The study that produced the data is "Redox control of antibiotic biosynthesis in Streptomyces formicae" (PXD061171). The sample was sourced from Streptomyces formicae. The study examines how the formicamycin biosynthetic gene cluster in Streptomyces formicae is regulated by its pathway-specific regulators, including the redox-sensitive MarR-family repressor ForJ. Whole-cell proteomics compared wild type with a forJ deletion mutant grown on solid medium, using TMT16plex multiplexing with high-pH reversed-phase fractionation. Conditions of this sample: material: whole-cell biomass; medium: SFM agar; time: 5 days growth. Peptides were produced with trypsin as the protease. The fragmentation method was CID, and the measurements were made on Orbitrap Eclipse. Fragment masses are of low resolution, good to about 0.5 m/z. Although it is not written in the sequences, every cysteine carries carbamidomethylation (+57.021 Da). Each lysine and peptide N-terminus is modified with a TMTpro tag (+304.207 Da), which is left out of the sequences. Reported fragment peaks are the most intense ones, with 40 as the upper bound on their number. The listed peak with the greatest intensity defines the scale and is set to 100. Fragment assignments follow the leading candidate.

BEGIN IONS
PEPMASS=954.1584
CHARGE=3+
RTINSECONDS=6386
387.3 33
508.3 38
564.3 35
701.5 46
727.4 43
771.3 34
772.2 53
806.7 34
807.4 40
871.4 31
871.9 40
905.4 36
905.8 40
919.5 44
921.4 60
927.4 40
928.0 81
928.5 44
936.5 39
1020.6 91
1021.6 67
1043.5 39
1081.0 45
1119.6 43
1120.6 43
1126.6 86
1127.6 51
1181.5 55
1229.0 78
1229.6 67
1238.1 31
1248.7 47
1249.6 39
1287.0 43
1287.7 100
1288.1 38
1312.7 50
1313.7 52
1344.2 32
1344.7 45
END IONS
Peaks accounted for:
387.3  y3
701.5  y6
771.3  b12²⁺
807.4  b13²⁺
871.9  b14²⁺
905.4  y8
921.4  b15²⁺
1020.6  y9
1021.6  y9 isotope
1081.0  b18²⁺
1119.6  y10
1126.6  b8
1127.6  b8 isotope
1181.5  b20²⁺
1248.7  y11
1249.6  y11 isotope
1287.0  b22²⁺
1312.7  b9
1344.2  b23²⁺
Candidate sequences:
* FQEAFGAAWTGAAEVDGFNSLVLR (probable)
Modified residues: only the fixed ones; Molecular formula: C125[13C]7H195N31[15N]2O38; Calculated mass: 2859.4516 Da; Precursor mass error: +0.6 ppm; Matched intensity: 48%; Backbone bonds with an ion: 12 of 23; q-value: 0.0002; Protein match: NAD-specific glutamate dehydrogenase, large form (KY5_3163c, A0A291Q8Z4); Observed mass: 2859.453 Da